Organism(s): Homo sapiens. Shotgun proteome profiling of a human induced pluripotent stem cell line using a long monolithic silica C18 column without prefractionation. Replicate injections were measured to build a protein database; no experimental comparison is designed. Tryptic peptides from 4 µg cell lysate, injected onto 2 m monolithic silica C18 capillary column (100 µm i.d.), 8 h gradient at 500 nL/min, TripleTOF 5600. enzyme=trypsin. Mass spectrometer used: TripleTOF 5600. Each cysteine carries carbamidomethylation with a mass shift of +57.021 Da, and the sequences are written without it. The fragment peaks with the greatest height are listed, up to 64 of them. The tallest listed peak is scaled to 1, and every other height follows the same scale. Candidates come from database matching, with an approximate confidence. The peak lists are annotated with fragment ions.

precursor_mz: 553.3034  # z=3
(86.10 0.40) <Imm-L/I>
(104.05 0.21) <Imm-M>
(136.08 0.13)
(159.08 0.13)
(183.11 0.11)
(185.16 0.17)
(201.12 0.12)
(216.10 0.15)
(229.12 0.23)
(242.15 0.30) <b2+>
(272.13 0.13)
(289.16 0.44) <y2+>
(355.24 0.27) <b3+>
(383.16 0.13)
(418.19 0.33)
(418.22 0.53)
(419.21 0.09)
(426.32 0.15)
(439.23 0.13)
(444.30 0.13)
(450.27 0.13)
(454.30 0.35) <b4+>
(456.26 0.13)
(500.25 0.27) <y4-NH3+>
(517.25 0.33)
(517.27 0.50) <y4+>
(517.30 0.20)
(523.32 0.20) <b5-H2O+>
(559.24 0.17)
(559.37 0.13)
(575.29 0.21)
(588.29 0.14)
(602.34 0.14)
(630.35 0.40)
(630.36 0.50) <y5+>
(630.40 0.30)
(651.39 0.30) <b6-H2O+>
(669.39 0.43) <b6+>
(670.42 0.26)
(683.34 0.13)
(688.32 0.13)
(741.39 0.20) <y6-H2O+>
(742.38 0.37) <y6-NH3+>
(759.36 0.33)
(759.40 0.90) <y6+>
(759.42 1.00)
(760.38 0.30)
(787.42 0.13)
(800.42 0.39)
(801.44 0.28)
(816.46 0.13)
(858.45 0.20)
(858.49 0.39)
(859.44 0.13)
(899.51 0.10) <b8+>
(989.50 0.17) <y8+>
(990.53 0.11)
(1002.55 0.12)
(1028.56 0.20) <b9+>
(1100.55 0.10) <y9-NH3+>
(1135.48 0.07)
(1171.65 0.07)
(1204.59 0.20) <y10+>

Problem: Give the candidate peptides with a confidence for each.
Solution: IQIVSQMVELVENR (confidence 99%)